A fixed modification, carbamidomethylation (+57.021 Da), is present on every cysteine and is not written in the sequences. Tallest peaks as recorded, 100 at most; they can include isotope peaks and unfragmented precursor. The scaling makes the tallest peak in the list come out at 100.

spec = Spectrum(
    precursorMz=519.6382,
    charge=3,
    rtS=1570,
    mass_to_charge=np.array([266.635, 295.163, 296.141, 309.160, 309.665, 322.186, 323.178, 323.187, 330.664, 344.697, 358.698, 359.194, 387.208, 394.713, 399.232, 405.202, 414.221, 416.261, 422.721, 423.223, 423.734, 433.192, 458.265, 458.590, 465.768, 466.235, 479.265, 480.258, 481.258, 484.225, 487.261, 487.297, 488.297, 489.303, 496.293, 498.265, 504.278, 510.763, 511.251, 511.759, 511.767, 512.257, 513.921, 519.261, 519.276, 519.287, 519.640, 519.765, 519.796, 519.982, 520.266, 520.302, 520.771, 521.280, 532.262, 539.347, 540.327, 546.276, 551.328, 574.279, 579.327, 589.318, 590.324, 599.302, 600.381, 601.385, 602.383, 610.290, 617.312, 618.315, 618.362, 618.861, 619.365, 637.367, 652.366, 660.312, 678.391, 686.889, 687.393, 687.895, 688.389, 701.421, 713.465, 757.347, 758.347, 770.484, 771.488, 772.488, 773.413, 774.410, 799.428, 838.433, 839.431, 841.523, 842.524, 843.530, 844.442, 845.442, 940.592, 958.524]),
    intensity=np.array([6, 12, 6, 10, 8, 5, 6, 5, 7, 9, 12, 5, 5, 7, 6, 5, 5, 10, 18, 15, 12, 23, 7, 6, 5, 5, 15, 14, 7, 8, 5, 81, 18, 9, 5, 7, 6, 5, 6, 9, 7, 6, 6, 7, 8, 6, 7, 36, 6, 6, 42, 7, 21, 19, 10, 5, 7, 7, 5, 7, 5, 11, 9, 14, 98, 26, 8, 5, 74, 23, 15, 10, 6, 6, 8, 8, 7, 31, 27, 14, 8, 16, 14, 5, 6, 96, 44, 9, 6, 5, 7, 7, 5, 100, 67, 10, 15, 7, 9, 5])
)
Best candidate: ALHGTHVAGIIAQIR, almost certain
Mods: none; Formula: C69H117N23O18; Calculated mass: 1555.8947 Da; Order taken from the database: A1-L2, G4-T5, Q13-R15
Fragment assignments: 416.261 [y3]; 487.297 [y4]; 600.381 [y5]; 713.465 [y6]; 770.484 [y7]; 841.523 [y8]; 940.592 [y9]; 618.362 [y12++]; 686.889 [y13++]; 458.265 [y13+++]; 322.186 [b3]; 480.258 [b5]; 617.312 [b6]; 309.160 [b6++]; 358.698 [b7++]; 844.442 [b9]; 422.721 [b9++]; 479.265 [b10++]; 399.232 [y3-NH3]; 599.302 [b6-H2O]; 589.318 [a6]; 519.640 [parent+++]; 433.192 [HGTH internal]; 309.665 [b6++ 13C]; 423.223 [b9++ 13C]; 481.258 [b5 13C]; 488.297 [y4 13C]; 489.303 [y4 13C2]; 590.324 [a6 13C]; 601.385 [y5 13C]; 602.383 [y5 13C2]; 618.315 [b6 13C]; 618.861 [y12++ 13C]; 619.365 [y12++ 13C2]; 687.393 [y13++ 13C]; 687.895 [y13++ 13C2]; 771.488 [y7 13C]; 772.488 [y7 13C2]; 842.524 [y8 13C]; 843.530 [y8 13C2]; 845.442 [b9 13C]

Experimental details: Sample source (organism): Flavobacterium sp. F52. Whole-cell proteomics of Flavobacterium strains grown on xyloglucan versus glucose as sole carbon source to identify the machinery for xyloglucan utilisation. Triplicate cultures were compared by label-free quantification, revealing an induced polysaccharide utilisation locus (XyGUL). Experimental condition: material: whole cells; medium: minimal A medium with glucose. Cleaved with trypsin. Measured on Orbitrap Fusion.